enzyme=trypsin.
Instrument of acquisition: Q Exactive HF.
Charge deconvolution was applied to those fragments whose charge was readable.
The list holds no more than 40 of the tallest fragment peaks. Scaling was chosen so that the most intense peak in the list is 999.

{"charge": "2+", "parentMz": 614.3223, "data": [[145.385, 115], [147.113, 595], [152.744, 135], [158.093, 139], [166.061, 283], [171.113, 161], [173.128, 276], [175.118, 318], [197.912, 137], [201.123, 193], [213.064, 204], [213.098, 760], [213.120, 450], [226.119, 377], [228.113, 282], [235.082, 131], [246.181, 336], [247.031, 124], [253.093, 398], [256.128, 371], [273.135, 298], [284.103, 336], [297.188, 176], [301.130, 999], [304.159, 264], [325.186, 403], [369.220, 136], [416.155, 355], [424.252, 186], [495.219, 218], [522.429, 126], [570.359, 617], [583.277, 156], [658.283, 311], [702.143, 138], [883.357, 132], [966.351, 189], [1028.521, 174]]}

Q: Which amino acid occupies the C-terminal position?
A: That is lysine (K).

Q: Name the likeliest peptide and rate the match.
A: {"YHDIEPGAVVK": 0.99}

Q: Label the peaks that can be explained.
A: 147.113 = y1; 226.119 = internal-PGA; 246.181 = y2; 273.135 = a2; 301.130 = b2; 325.186 = internal-PGAV; 416.155 = b3; 424.252 = internal-PGAVV; 495.219 = internal-HDIE; 570.359 = y6; 658.283 = b5

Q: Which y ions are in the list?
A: y1, y2 and y6.

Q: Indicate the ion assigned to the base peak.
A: Ion b2 is the peak at m/z 301.130: the first 2 residues (YH), charge 1+.